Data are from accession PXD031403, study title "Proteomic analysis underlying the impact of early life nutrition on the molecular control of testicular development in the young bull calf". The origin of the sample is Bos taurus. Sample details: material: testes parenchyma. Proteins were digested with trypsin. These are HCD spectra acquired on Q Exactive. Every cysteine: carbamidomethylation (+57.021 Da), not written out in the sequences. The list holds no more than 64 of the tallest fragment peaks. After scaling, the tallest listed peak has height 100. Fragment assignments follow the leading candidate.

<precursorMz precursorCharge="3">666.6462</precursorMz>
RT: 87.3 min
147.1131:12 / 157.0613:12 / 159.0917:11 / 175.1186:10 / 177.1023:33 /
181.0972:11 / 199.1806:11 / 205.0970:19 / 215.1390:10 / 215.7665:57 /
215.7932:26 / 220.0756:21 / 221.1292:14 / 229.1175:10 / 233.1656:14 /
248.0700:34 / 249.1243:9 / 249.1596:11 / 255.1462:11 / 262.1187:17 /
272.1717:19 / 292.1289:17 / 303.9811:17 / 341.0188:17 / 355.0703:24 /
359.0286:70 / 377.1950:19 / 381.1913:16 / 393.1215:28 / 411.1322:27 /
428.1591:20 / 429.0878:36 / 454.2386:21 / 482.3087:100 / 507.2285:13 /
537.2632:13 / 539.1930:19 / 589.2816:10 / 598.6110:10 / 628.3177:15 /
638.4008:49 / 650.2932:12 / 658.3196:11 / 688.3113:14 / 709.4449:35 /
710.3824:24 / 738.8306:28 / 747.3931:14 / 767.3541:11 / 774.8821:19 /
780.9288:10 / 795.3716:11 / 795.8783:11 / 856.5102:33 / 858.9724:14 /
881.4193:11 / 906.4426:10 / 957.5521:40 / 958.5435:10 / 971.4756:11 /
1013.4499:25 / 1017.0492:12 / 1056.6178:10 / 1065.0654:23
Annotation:
m/z 175.1186: y1
m/z 377.1950: y3
m/z 650.2932: y6
m/z 1013.4499: y9
m/z 507.2285: y9^2+
m/z 688.3113: y12^2+
m/z 738.8306: y13^2+
m/z 795.3716: y14^2+
m/z 598.6110: y16^3+
m/z 205.0970: b2
m/z 262.1187: b3
m/z 177.1023: a2
m/z 795.8783: y14^2+ isotope
Rank 1: GFGFITFTNPEHASN(deam)AMR
Confidence in the match: 95%
Molecular formula: C89H128N24O27S
Backbone bonds with an ion: 9 of 17
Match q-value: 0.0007
From protein: RNA binding motif protein 3 (RBM3, F6RBQ9)
Order not shown by the fragments: G1-F2, F7-N9, P10-H12, A13-N15, A16-M17